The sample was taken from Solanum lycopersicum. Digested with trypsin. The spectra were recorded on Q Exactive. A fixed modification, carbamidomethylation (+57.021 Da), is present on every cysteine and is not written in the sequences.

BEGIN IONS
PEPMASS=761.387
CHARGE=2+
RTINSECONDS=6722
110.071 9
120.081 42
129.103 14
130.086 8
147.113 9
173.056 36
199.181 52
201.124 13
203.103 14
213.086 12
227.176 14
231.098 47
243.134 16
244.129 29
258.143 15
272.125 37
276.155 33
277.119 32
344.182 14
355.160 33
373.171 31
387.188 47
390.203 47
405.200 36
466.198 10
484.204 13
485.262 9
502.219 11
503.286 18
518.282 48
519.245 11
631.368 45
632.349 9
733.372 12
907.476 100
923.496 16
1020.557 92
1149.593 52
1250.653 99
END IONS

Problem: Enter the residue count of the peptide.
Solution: It contains 13 residues.

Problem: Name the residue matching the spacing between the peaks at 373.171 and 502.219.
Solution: Observed difference: 129.048. Matching residue: glutamate (E). Residue mass: 129.043.

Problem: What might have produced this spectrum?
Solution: DGVTELFELLEEK [high]

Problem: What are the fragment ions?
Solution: 120.081 imm(F); 129.103 y1-H2O; 130.086 y1-NH3; 147.113 y1; 173.056 b2; 199.181 internal LL-CO; 201.124 internal VT; 203.103 internal TE-CO; 213.086 internal TE-H2O; 227.176 internal LL; 231.098 internal TE; 243.134 internal EL; 244.129 a3; 258.143 y2-H2O; 272.125 b3; 276.155 y2; 277.119 internal FE; 344.182 internal TEL; 355.160 b4-H2O; 373.171 b4; 387.188 y3-H2O; 390.203 internal ELF; 405.200 y3; 484.204 b5-H2O; 485.262 internal ELLE; 502.219 b5; 503.286 internal LFEL; 518.282 y4; 519.245 internal ELFE; 631.368 y5; 907.476 y7; 1020.557 y8; 1149.593 y9; 1250.653 y10

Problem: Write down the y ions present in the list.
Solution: y1, y2, y3, y4, y5, y7, y8, y9 and y10.

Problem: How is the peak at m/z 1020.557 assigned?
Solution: The peak at m/z 1020.557 comes from y8, that is, the last 8 residues (LFELLEEK), charge 1+.

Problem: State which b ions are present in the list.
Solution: b2, b3, b4 and b5.